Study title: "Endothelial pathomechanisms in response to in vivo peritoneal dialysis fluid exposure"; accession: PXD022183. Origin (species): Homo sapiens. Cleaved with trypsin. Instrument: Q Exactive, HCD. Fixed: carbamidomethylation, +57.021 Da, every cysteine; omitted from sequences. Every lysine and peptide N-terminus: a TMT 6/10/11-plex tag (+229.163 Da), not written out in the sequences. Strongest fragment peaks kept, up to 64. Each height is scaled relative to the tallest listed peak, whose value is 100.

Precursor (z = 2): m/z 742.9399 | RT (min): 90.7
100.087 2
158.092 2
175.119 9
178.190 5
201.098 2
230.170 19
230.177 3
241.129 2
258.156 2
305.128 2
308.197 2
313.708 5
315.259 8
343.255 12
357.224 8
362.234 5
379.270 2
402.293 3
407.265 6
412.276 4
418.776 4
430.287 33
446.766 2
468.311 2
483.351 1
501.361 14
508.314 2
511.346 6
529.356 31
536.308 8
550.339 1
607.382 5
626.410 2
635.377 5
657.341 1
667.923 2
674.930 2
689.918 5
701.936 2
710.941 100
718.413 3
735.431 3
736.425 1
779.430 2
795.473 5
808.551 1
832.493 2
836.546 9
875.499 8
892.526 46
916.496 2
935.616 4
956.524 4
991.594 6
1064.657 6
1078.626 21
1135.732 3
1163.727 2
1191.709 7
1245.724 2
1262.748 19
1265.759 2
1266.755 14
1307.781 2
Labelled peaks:
m/z 175.119: y1 +R
m/z 956.524: y8
m/z 343.255: b1 +L
m/z 430.287: b2 +S
m/z 529.356: b3 +V
m/z 626.410: b4 +P
m/z 836.546: b6 +PL
m/z 935.616: b7 +V
m/z 1064.657: b8 +E
m/z 1163.727: b9 +V
m/z 158.092: y1-NH3
m/z 258.156: y2-CH4SO
m/z 305.128: y2-NH3
m/z 357.224: y3-CH4SO
m/z 795.473: y7-CH4SO
m/z 892.526: y8-CH4SO
m/z 991.594: y9-CH4SO
m/z 1078.626: y10-CH4SO
m/z 412.276: b2-H2O
m/z 511.346: b3-H2O
m/z 315.259: a1
m/z 402.293: a2
m/z 501.361: a3
m/z 808.551: a6
m/z 1135.732: a9
m/z 710.941: precursor-CH4SO^2
m/z 308.197: internal PPL
m/z 407.265: internal VPPL
m/z 536.308: internal PPLVE
m/z 635.377: internal PPLVEV
m/z 230.170: whole tag
Shortlist:
1) LSVPPLVEVM[Oxidation]R, probability 99%
Elemental formula: C64[13C]4H118N15[15N]O18S
Monoisotopic mass: 1483.8635 Da
Explained intensity: 75%
Bonds covered: 9 of 10
Protein: Basal cell adhesion molecule (BCAM, P50895)
Observed mass: 1483.865 Da
Order taken from the database: P5-L6